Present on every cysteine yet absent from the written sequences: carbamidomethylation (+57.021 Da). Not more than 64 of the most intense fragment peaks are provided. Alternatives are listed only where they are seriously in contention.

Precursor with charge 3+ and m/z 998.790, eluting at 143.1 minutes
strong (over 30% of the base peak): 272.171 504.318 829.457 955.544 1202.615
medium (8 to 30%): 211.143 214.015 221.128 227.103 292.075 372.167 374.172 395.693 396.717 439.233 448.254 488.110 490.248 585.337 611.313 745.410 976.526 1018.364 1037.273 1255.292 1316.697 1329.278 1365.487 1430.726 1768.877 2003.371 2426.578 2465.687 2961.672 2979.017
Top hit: AYHTPDCNCQGFIDLPEFPFALEPR
Confidence: 90%
Alternative assignments: none in contention
Modified residues: only the fixed ones; Chemical formula: C135H192N34O40S2; Matched intensity: 42%; Bond coverage: 7 of 24; Order not fixed by the main ion series: A1-H3, T4-I13, D14-L15, P16-E17, P19-F20, A21-E23, P24-R25
Marked peaks: y_2+ at 272.171; y_5+ at 585.337; y_7+ at 829.457; y_8+ at 976.526; y_10+ at 1202.615; y_12+ at 1430.726; b_3+ at 372.167; internal PEF at 374.172

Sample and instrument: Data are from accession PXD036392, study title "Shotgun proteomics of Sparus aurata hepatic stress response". The sample analysed here came from Sparus aurata. Peptides were produced with trypsin as the protease. Source instrument: Q Exactive.